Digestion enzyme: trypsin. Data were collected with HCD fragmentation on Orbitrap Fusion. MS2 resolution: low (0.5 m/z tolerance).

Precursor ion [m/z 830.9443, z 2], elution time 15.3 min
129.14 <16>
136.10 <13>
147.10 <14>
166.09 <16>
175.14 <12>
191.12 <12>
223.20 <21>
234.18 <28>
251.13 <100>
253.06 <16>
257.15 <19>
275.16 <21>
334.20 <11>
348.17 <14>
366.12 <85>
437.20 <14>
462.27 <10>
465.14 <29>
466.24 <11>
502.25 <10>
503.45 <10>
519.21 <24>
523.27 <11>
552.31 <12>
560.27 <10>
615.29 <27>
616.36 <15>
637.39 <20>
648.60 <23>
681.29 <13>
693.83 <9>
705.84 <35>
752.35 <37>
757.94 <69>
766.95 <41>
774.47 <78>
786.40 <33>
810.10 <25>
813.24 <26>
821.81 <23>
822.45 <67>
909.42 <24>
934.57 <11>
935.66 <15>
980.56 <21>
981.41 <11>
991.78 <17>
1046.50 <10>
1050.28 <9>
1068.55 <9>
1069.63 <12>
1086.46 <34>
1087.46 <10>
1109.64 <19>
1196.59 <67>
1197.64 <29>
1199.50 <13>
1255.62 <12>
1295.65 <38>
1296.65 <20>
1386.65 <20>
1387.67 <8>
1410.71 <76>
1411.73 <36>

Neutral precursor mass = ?
1659.874 Da, from (m/z − 1.00728) × 2.

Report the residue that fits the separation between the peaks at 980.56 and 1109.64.
Taking the difference yields 129.08, in agreement with glutamate (E), residue mass 129.04.

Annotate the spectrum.
y_1 +K at 147.10; y_2 +Q at 275.16; y_5 +RAL at 615.29; y_6 +H at 752.35; y_8 +EV at 980.56; y_9 +E at 1109.64; y_10 +S at 1196.59; y_11 +V at 1295.65; y_11^2+ at 648.60; y_12 +D at 1410.71; y_12^2+ at 705.84; y_13^2+ +H at 774.47; b_2 +LH at 251.13; b_3 +D at 366.12; b_4 +V at 465.14; b_5 +S at 552.31; b_6 +E at 681.29; b_8 +EV at 909.42; b_9 +H at 1046.50; b_11^2+ +RA at 637.39; b_12 +L at 1386.65; b_12^2+ at 693.83; b_13^2+ +Q at 757.94; y_2-H2O at 257.15; b_3-H2O at 348.17; b_11-H2O at 1255.62; a_2 at 223.20; a_4 at 437.20; parent-H2O^2+ at 821.81; b_4 iso1 at 466.24; y_8 iso1 at 981.41; y_10 iso1 at 1197.64; y_11 iso1 at 1296.65; b_12 iso1 at 1387.67; y_12 iso1 at 1411.73

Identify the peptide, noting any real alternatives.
{"LHDVSEEVHRALQK": "high"}

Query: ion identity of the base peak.
The signal at m/z 251.13 is annotated b_2: the first 2 residues (LH), charge 1+.